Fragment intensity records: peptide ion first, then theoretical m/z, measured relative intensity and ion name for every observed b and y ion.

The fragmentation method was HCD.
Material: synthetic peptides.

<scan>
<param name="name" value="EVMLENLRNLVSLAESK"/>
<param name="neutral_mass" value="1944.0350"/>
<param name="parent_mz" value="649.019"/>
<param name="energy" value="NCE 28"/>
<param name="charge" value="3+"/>
<masses>147.113 229.118 234.145 360.159 363.187 367.208 434.225 493.260 547.309 550.282 558.822 606.824 615.364 634.341 672.386 733.409 736.907 793.449 846.493 858.969 908.503 960.536 1099.556</masses>
<heights>2 21 13 5 4 2 8 1 5 2 9 2 8 42 36 22 83 69 2 100 3 3 1</heights>
<ann>"y1" "b2" "y2" "b3" "y3" "y7^2" "y4" "b8^2" "y5" "b9^2" "y10^2" "b10^2" "y11^2" "y6" "y12^2" "y7" "y13^2" "y14^2" "y8" "y15^2" "y16^2" "y9" "b9"</ann>
</scan>

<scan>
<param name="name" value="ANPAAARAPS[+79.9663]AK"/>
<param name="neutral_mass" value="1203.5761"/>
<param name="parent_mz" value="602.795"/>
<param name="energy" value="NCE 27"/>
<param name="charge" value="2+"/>
<masses>147.113 186.087 218.150 283.140 354.177 425.214 482.201 496.251 510.255 553.238 567.277 652.353 709.339 723.390 780.376 851.414 1019.503 1058.478</masses>
<heights>7 31 11 9 14 6 9 3 100 8 4 9 4 23 10 16 17 3</heights>
<ann>"y1" "b2" "y2" "b3" "b4" "b5" "y4" "b6" "y10^2" "y5" "y11^2" "b7" "y6" "b8" "y7" "y8" "y10" "b11"</ann>
</scan>

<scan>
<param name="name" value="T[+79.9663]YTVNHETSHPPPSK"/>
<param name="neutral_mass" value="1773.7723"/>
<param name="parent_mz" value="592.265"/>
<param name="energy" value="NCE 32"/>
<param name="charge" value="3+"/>
<masses>147.113 234.145 263.155 331.198 331.685 375.201 428.250 525.303 558.775 615.797 665.331 715.855 797.386</masses>
<heights>14 7 18 10 6 3 35 100 11 16 10 27 7</heights>
<ann>"y1" "y2" "y5^2" "y3" "y6^2" "y7^2" "y4" "y5" "y10^2" "y11^2" "y12^2" "y13^2" "y14^2"</ann>
</scan>

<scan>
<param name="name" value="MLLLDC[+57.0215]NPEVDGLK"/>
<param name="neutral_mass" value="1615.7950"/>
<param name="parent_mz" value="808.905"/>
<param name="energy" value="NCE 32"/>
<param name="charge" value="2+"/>
<masses>147.113 245.132 260.197 317.218 358.216 432.245 471.300 516.245 531.314 586.327 630.300 660.356 686.842 757.409 871.452 1031.483 1146.510 1259.594 1372.678 1485.762</masses>
<heights>8 100 2 16 41 18 2 2 13 3 2 3 2 57 16 26 58 40 18 1</heights>
<ann>"y1" "b2" "y2" "y3" "b3" "y4" "b4" "y9^2" "y5" "b5" "y11^2" "y6" "y12^2" "y7" "y8" "y9" "y10" "y11" "y12" "y13"</ann>
</scan>

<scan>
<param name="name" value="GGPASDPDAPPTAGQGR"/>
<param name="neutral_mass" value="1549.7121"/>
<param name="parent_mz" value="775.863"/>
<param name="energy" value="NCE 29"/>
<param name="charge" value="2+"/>
<masses>212.103 232.140 283.140 370.172 392.209 417.220 485.199 488.258 533.767 686.358 697.279 718.842 768.316 783.411 854.448 969.475 1066.528 1134.506 1181.555 1268.587 1339.624</masses>
<heights>11 3 12 7 4 5 17 3 8 6 2 16 21 62 22 5 100 2 17 15 3</heights>
<ann>"b3" "y2" "b4" "b5" "y8^2" "y4" "b6" "y5" "y11^2" "y7" "b8" "y15^2" "b9" "y8" "y9" "y10" "y11" "b13" "y12" "y13" "y14"</ann>
</scan>

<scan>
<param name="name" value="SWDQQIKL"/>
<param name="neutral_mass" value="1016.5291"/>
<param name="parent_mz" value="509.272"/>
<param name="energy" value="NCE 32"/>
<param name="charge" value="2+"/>
<masses>132.102 260.197 274.119 373.281 389.146 465.756 501.340 517.204 629.398 645.263 744.425 758.347 930.504</masses>
<heights>8 56 53 13 11 3 8 7 14 10 100 3 4</heights>
<ann>"y1" "y2" "b2" "y3" "b3" "y7^2" "y4" "b4" "y5" "b5" "y6" "b6" "y7"</ann>
</scan>

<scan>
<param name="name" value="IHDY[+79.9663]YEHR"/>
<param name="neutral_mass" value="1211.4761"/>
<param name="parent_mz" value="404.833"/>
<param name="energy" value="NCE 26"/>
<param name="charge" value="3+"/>
<masses>156.593 175.119 251.150 312.178 366.177 424.160 441.220 481.674 550.203 604.284 609.207 772.270 847.313 962.340</masses>
<heights>8 22 19 27 7 8 15 61 100 12 14 5 7 12</heights>
<ann>"y2^2" "y1" "b2" "y2" "b3" "y5^2" "y3" "y6^2" "y7^2" "y4" "b4" "b5" "y5" "y6"</ann>
</scan>

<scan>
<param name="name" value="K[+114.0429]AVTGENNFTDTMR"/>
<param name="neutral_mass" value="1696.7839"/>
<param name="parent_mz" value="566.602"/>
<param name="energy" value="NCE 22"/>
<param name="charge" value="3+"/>
<masses>175.119 306.159 312.145 314.182 350.685 385.679 407.207 407.706 413.251 442.700 464.728 499.722 514.298 522.234 538.262 571.320 588.786 623.282 643.278 692.812 700.362 770.350 814.405 884.393 928.448 1075.517</masses>
<heights>4 3 4 5 2 6 11 5 13 4 25 3 8 43 20 6 5 100 3 1 18 29 14 6 22 2</heights>
<ann>"y1" "y2" "y5^2" "b2" "b6^2" "y6^2" "y3" "b7^2" "b3" "y7^2" "b8^2" "y8^2" "b4" "y4" "b9^2" "b5" "b10^2" "y5" "y11^2" "y12^2" "b6" "y6" "b7" "y7" "b8" "b9"</ann>
</scan>